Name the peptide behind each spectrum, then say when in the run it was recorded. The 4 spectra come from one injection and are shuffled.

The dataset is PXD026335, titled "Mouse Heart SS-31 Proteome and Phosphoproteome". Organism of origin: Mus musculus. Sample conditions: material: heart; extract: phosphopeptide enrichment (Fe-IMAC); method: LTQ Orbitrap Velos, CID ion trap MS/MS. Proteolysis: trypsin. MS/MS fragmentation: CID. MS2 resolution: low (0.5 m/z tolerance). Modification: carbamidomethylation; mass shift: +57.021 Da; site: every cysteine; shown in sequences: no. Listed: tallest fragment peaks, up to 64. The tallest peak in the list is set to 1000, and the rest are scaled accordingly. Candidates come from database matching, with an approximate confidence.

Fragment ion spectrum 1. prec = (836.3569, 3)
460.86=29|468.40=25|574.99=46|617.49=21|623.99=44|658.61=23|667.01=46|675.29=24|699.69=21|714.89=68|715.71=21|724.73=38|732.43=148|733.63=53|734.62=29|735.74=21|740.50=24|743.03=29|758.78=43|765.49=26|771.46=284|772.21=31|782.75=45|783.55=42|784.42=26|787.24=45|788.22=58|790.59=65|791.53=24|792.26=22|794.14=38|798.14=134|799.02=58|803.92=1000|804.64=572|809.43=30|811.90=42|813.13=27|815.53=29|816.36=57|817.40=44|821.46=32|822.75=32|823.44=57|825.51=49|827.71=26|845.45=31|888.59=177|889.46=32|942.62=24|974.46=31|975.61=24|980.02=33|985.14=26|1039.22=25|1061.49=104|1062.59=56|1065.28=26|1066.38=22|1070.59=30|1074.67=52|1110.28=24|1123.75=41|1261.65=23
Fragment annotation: 460.86 is b7-H3PO4++; 732.43 is y6+; 782.75 is b13-H3PO4++; 803.92 is parent-H3PO4+++; 845.45 is y7+; 888.59 is b14++; 974.46 is y8+; 975.61 is y8+ isotope; 1061.49 is y9+; 1062.59 is y9+ isotope; 1074.67 is b18-H3PO4++; 1261.65 is y11+
Top candidate: RMS(+79.97)REPT(+79.97)LDSISELPEEDSR (90%)
RT: 78.8 min

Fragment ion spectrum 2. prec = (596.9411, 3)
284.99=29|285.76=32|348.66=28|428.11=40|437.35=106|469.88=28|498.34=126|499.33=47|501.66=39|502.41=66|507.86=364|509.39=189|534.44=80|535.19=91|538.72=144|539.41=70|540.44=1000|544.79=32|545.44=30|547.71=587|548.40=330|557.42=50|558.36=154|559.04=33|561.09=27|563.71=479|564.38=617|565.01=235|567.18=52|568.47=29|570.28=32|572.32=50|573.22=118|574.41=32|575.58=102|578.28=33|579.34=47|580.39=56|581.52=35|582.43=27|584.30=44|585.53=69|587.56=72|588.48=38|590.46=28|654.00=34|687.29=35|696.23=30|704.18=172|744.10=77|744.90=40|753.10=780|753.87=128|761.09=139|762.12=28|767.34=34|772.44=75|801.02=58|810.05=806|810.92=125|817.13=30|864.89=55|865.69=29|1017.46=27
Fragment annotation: 498.34 is b11-H3PO4++; 507.86 is y15-H3PO4+++; 509.39 is y9++; 534.44 is y15-H2O+++; 540.44 is y15+++; 544.79 is y10++; 547.71 is b11++; 564.38 is parent-H3PO4+++; 573.22 is y16+++; 580.39 is y11++; 590.46 is b13-H3PO4++; 654.00 is y12++; 704.18 is y13++ or y14-H3PO4++; 753.10 is y14++; 761.09 is y15-H3PO4++; 772.44 is b8+; 810.05 is y15++; 1017.46 is y9+
Top candidate: AVNPTM(+15.99)AAPGS(+79.97)PSLSHR (98%)
RT: 42.3 min

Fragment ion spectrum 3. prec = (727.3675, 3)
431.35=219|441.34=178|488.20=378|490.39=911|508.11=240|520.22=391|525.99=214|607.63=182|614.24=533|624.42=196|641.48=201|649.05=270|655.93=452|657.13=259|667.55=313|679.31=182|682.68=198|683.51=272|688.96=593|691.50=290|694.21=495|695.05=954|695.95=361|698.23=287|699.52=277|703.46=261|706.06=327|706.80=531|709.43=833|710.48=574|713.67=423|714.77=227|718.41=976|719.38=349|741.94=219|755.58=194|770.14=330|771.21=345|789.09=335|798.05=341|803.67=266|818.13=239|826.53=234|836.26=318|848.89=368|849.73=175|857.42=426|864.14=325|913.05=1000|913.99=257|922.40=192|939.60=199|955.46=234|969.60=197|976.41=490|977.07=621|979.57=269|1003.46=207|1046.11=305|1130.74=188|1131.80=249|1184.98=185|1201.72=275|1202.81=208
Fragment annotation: 431.35 is y5+; 441.34 is y11-H3PO4++; 488.20 is y6+; 490.39 is y11++; 525.99 is y12++; 624.42 is b6-H2O+; 655.93 is y14++; 695.05 is parent-H3PO4+++; 706.80 is b14++; 713.67 is y15++; 755.58 is b7+; 770.14 is y16++; 798.05 is b16-H3PO4++; 826.53 is b17-H3PO4++; 848.89 is y18++; 913.05 is y19++; 922.40 is y10+; 939.60 is b19++; 969.60 is y20++; 979.57 is y11+; 1003.46 is b21++; 1130.74 is b10+; 1201.72 is b11+; 1202.81 is b11+ isotope
Top candidate: (+42.01)-SLLQSALDFLAGPGS(+79.97)LGGAAGR (90%)
RT: 108.9 min

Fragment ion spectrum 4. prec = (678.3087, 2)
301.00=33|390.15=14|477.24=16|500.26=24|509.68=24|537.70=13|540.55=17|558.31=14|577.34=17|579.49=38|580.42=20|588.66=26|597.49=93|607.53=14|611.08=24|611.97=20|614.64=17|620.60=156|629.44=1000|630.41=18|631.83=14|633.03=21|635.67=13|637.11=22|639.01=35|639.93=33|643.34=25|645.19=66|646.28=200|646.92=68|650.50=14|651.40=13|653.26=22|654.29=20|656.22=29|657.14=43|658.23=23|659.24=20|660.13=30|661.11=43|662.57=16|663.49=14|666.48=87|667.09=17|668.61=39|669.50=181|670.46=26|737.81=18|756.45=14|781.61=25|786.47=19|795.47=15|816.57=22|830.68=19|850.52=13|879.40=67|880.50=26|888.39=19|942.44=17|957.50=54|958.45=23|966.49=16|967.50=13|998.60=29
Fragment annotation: 301.00 is y3+; 597.49 is y6-H3PO4+; 629.44 is parent-H3PO4++; 661.11 is b6+; 669.50 is parent-H2O++; 879.40 is y8+; 880.50 is y8+ isotope; 957.50 is b9-H3PO4+; 958.45 is b9-H3PO4+ isotope
Top candidate: M(+15.99)ELSPSRAS(+79.97)PGK (95%)
RT: 19.0 min